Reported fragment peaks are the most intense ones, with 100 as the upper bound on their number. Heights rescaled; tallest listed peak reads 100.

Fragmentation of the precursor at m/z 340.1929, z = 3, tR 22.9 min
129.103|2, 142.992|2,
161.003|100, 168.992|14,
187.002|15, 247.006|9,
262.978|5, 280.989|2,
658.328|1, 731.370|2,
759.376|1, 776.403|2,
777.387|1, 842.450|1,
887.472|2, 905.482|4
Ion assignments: 658.328 b5, 759.376 b6 +T, 887.472 b7 +K
Candidate peptides: {"RTDRETKL": "fairly confident, 90%"}
Formula: C41H75N15O15; Calculated mass: 1017.5567 Da; Error: +0.2 ppm; Protein match: Cyclin-dependent kinase 6 (CDK6, Q00534); Protein positions: 87-94; Precursor neutral mass: 1017.557 Da; Order not fixed by the main ion series: R1-E5

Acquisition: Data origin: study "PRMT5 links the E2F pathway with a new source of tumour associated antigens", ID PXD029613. The sample analysed here came from Homo sapiens. Recorded for this sample: strain: HCT116; material: colon cancer cells. The workflow contained no protease digestion step. Mass spectrometer: Orbitrap Fusion Lumos.